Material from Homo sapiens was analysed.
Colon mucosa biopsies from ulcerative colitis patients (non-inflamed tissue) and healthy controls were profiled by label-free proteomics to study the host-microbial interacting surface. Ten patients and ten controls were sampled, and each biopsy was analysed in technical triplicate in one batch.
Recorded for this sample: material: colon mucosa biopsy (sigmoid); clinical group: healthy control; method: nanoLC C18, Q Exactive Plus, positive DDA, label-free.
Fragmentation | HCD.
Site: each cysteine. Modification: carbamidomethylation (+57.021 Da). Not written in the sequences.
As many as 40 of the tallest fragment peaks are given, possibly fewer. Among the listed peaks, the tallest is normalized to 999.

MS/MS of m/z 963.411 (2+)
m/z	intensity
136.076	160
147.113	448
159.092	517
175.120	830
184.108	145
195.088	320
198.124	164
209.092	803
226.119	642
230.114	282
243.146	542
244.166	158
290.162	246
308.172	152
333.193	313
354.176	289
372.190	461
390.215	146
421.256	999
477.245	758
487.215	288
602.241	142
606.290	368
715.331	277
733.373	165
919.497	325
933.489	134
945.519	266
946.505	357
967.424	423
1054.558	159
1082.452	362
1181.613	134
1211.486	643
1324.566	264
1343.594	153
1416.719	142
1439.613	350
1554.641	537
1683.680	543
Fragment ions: {"147.113": "y1", "333.193": "y2", "390.215": "y3", "477.245": "y4", "606.290": "y5", "967.424": "y8", "1082.452": "y9", "1211.486": "y10", "1324.566": "y11", "1439.613": "y12", "1554.641": "y13", "1683.680": "y14", "243.146": "b2", "372.190": "b3", "487.215": "b4", "602.241": "b5", "715.331": "b6", "226.119": "b2-NH3", "354.176": "b3-H2O", "159.092": "imm. W"}
Match: NKEDDIEDTMEESGWK
Confidence: very high
Molecular formula: C79H120N20O34S; Monoisotopic mass: 1924.7997 Da; Backbone bonds with an ion: 12 of 15; Protein: Transmembrane 9 superfamily member 4 (TM9SF4, Q92544); Location: 313-328; Taxon: Homo sapiens; Measured neutral mass: 1924.807 Da